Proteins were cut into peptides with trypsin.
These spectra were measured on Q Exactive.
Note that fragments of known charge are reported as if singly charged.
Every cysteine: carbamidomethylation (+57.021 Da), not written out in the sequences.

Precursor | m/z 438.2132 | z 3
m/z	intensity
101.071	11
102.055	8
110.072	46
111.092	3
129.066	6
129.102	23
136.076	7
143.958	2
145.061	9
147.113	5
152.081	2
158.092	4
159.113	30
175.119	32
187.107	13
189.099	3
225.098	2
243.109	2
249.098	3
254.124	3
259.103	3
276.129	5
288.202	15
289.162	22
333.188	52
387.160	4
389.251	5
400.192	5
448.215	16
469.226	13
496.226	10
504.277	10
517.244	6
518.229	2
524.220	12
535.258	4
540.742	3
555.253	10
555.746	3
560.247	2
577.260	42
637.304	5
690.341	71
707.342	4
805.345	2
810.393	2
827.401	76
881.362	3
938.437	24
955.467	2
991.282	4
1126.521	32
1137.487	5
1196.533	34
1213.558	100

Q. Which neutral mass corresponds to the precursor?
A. Evaluating 3 × (m/z − 1.00728) gives 1311.618 Da.

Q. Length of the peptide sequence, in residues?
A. Residues: 12.

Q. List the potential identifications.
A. VSGNQHLEDGTR
Match confidence: 0.99

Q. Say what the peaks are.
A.
ion	m/z
immonium Q	101.071
immonium E	102.055
immonium H	110.072
int. SG	145.061
y1-NH3	158.092
a2	159.113
y1	175.119
b2	187.107
int. NQ	243.109
int. SGN	259.103
y3	333.188
int. SGNQ	387.160
y4	448.215
y8-H2O++	469.226
y9++	535.258
y10-NH3++	555.253
y5	577.260
y6	690.341
y7	827.401
y8-NH3	938.437
y8	955.467
y10	1126.521
y11-NH3	1196.533
y11	1213.558

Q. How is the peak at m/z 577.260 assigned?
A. m/z 577.260 = y5; the last 5 residues (EDGTR), charge 1+.